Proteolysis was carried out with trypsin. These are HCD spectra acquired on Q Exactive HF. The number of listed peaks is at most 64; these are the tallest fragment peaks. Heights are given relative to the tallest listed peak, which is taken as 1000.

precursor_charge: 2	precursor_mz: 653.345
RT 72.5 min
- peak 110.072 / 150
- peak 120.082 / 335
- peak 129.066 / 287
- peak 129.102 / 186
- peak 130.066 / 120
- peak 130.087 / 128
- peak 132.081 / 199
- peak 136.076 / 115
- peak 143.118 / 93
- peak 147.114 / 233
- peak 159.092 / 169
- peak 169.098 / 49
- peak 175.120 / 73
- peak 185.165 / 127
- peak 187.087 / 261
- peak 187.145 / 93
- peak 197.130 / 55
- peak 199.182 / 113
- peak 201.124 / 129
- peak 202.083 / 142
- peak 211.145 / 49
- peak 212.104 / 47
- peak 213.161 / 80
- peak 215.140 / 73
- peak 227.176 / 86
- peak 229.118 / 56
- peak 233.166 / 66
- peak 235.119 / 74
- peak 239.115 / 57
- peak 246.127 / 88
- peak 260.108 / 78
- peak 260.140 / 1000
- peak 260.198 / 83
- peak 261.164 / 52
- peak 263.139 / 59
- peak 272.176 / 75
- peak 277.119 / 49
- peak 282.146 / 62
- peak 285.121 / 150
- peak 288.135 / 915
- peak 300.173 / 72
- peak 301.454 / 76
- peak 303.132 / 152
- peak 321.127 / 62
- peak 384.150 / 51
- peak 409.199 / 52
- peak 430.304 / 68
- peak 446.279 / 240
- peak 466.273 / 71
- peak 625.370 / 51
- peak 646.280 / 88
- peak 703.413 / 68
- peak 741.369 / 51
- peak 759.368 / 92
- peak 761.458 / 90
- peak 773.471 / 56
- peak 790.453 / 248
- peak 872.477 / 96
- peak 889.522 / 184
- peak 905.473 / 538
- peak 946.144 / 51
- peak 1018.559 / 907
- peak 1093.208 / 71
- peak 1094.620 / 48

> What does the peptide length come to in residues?
11 residues.

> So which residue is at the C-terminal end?
Lysine [K].

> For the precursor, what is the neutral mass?
Result 1304.675 Da; calc: (m/z − 1.00728) × 2.

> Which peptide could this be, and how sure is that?
TWLDSGSIWLK (99%)

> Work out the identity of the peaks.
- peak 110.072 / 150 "unassigned"
- peak 120.082 / 335 "unassigned"
- peak 129.066 / 287 "unassigned"
- peak 129.102 / 186 "y1-H2O"
- peak 130.066 / 120 "unassigned"
- peak 130.087 / 128 "y1-NH3"
- peak 132.081 / 199 "unassigned"
- peak 136.076 / 115 "unassigned"
- peak 143.118 / 93 "unassigned"
- peak 147.114 / 233 "y1"
- peak 159.092 / 169 "imm W"
- peak 169.098 / 49 "unassigned"
- peak 175.120 / 73 "unassigned"
- peak 185.165 / 127 "unassigned"
- peak 187.087 / 261 "unassigned"
- peak 187.145 / 93 "unassigned"
- peak 197.130 / 55 "unassigned"
- peak 199.182 / 113 "unassigned"
- peak 201.124 / 129 "internal SI"
- peak 202.083 / 142 "unassigned"
- peak 211.145 / 49 "unassigned"
- peak 212.104 / 47 "unassigned"
- peak 213.161 / 80 "unassigned"
- peak 215.140 / 73 "unassigned"
- peak 227.176 / 86 "unassigned"
- peak 229.118 / 56 "internal LD"
- peak 233.166 / 66 "unassigned"
- peak 235.119 / 74 "unassigned"
- peak 239.115 / 57 "unassigned"
- peak 246.127 / 88 "unassigned"
- peak 260.108 / 78 "unassigned"
- peak 260.140 / 1000 "a2"
- peak 260.198 / 83 "y2"
- peak 261.164 / 52 "unassigned"
- peak 263.139 / 59 "unassigned"
- peak 272.176 / 75 "internal WL-CO"
- peak 277.119 / 49 "unassigned"
- peak 282.146 / 62 "unassigned"
- peak 285.121 / 150 "unassigned"
- peak 288.135 / 915 "b2"
- peak 300.173 / 72 "internal WL"
- peak 301.454 / 76 "unassigned"
- peak 303.132 / 152 "unassigned"
- peak 321.127 / 62 "unassigned"
- peak 384.150 / 51 "unassigned"
- peak 409.199 / 52 "unassigned"
- peak 430.304 / 68 "unassigned"
- peak 446.279 / 240 "y3"
- peak 466.273 / 71 "unassigned"
- peak 625.370 / 51 "unassigned"
- peak 646.280 / 88 "unassigned"
- peak 703.413 / 68 "y6"
- peak 741.369 / 51 "unassigned"
- peak 759.368 / 92 "unassigned"
- peak 761.458 / 90 "unassigned"
- peak 773.471 / 56 "unassigned"
- peak 790.453 / 248 "y7"
- peak 872.477 / 96 "unassigned"
- peak 889.522 / 184 "unassigned"
- peak 905.473 / 538 "y8"
- peak 946.144 / 51 "unassigned"
- peak 1018.559 / 907 "y9"
- peak 1093.208 / 71 "unassigned"
- peak 1094.620 / 48 "unassigned"